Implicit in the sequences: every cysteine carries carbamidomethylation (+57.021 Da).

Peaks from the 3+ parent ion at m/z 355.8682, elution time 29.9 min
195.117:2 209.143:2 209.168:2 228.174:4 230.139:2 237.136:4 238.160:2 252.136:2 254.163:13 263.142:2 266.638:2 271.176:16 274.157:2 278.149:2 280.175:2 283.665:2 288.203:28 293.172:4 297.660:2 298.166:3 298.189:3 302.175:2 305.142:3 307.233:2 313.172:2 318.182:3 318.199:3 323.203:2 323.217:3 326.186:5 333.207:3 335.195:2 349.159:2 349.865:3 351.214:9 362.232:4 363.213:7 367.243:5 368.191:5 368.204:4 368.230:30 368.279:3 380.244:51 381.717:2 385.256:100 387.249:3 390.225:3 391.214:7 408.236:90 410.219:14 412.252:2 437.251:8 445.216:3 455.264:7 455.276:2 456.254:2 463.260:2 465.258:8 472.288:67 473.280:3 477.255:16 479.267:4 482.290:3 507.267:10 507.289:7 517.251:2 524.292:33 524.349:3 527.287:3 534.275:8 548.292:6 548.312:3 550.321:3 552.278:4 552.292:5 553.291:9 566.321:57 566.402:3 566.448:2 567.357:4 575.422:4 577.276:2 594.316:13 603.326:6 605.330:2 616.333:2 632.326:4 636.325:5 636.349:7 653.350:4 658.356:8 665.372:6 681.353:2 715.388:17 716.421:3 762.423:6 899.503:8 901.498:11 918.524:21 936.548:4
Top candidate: RPPGWSPLR (0.99)
Modified residues: none | Calculated monoisotopic mass: 1064.5879 Da | Precursor mass error: -4.8 ppm | Explained intensity: 59% | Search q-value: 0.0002
Assigned peaks: y2 = 288.203; y3 = 385.256; y4 = 472.288; y6 = 715.388; b2 = 254.163; b3 = 351.214; b4 = 408.236; b5 = 594.316; b5²⁺ = 297.660; b6 = 681.353; y2-NH3 = 271.176; y3-H2O = 367.243; y3-NH3 = 368.230; y4-NH3 = 455.264; b2-NH3 = 237.136; b3-H2O = 333.207; b4-H2O = 390.225; a3 = 323.217; a4 = 380.244; a5 = 566.321; a6 = 653.350; parent-H2O³⁺ = 349.865; internal PPG = 252.136

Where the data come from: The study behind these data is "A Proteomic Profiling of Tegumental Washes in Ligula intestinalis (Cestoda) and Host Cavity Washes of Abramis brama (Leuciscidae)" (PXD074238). Recorded for this sample: extract: PBS wash with protease inhibitors. Digested with trypsin. Instrument | timsTOF Pro.